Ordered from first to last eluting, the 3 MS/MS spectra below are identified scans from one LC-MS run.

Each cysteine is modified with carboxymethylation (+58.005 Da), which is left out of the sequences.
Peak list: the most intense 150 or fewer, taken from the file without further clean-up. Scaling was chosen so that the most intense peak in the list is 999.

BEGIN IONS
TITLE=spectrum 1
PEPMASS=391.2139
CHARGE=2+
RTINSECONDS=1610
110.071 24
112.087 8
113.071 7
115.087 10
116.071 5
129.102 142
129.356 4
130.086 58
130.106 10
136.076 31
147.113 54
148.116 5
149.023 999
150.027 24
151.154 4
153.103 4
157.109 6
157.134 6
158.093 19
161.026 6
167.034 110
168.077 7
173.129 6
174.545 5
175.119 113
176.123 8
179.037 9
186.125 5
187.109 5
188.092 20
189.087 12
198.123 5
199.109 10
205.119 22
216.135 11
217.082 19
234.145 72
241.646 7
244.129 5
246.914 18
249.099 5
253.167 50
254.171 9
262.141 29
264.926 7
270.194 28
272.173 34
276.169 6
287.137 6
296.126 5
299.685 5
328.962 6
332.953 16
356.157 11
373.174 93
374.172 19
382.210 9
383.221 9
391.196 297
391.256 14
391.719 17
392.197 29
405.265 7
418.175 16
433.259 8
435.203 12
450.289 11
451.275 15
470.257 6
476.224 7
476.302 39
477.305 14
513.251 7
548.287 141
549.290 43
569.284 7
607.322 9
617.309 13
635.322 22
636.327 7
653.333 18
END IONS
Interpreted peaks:
y1 +K: 147.113
y2 +S: 234.145
y6: 653.333
b2 +KF: 276.169
b5 +SQG: 548.287
b6 +S: 635.322
y1-H2O: 129.102
y1-NH3: 130.086
y2-H2O: 216.135
b6-H2O: 617.309
a6: 607.322
precursor-H2O++: 382.210
y1-H2O iso1: 130.106
y1 iso1: 148.116
b5 iso1: 549.290
b6 iso1: 636.327
Candidate: KFSQGSK - good, 85%; something else - speculative, 15%
PTMs: none
Intensity explained: 21%
Observed mass: 780.413 Da
Order taken from the database: S3-G5

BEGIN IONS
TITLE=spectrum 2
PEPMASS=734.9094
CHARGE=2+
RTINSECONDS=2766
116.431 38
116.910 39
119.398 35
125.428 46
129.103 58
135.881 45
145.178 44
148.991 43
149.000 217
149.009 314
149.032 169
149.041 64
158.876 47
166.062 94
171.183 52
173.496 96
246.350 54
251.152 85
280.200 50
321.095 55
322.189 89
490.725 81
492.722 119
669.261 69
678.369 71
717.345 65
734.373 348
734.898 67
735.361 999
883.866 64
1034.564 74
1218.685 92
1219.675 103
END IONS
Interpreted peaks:
y9: 1034.564
y11 +AL: 1218.685
y12++ +H: 678.369
b2 +IH: 251.152
b3 +A: 322.189
y1-H2O: 129.103
Candidate: IHALTSENTNLKK - good, 90%
PTMs: none
Intensity explained: 12%
Observed mass: 1467.804 Da
Order taken from the database: T5-K13

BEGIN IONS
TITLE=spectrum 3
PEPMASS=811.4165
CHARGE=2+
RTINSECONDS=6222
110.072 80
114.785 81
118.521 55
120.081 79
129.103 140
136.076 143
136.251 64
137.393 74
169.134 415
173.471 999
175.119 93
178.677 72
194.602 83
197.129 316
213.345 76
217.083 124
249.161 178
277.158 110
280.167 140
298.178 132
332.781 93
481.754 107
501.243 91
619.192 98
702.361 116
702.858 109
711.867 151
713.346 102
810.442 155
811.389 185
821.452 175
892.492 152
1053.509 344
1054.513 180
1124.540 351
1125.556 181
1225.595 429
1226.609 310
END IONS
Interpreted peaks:
y7: 821.452
y8 +A: 892.492
y9 +C: 1053.509
y10 +A: 1124.540
y11 +T: 1225.595
b3 +LSP: 298.178
y1-H2O: 129.103
y2-NH3: 277.158
y13-H2O++: 702.361
b3-H2O: 280.167
imm(F): 120.081
y13-H2O++ iso1: 702.858
y9 iso1: 1054.513
Candidate: LSPVTACAGQTLQFK - good, 90%
PTMs: only the fixed ones
Intensity explained: 36%
Observed mass: 1620.818 Da
Order taken from the database: L1-P3, G9-K15

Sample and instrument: Sample origin: Homo sapiens. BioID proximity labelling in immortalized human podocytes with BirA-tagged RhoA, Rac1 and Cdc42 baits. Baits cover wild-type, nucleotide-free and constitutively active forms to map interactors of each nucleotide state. The sample: material: immortalized podocytes, streptavidin pulldown; treatment: BioID bait Rac1; genotype: wild type. Cleavage enzyme: trypsin. Instrument | Orbitrap Fusion.